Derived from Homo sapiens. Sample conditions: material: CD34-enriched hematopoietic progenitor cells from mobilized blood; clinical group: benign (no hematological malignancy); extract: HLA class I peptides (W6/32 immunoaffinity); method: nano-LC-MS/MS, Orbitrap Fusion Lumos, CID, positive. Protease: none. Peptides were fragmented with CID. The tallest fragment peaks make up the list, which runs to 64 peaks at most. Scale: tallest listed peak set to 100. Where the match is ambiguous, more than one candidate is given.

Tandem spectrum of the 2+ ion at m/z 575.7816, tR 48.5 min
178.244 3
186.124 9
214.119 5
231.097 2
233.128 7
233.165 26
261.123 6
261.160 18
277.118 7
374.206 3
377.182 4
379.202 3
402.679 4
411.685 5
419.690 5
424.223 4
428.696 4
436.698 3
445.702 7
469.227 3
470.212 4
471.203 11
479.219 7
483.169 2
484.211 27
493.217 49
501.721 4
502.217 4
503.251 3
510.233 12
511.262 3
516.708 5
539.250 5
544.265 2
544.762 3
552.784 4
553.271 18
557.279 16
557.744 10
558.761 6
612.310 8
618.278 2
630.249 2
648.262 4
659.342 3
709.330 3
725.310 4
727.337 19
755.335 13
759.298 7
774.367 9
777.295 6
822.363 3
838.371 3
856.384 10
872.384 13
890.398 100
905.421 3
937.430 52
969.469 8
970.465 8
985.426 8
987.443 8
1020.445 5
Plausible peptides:
1) FLYDTHQNL, probability 99%
Precursor mass error: +2.8 ppm
Intensity explained: 37%
Protein match: 1-phosphatidylinositol 4,5-bisphosphate phosphodiesterase gamma-2 (PLCG2, P16885)
Location: 1215-1223
Measured neutral mass: 1149.549 Da
Fragment ions: 233.165 a2 | 261.160 b2 | 374.206 y3 | 424.223 b3 | 436.698 y7-18^2+ | 445.702 y7^2+ | 501.721 b8-17^2+ | 510.233 b8^2+ | 511.262 y4 | 539.250 b4 | 612.310 y5 | 709.330 y6-18 | 727.337 y6 | 872.384 y7-18 | 890.398 y7 | 905.421 b7
Apparently also in the isolation window: YPLEDHTEF (2+, m/z 575.76): 261.123 b2 | 503.251 b4 | 618.278 b5 | 648.262 y5 | 755.335 b6 | 856.384 b7 | 985.426 b8 | 987.443 y8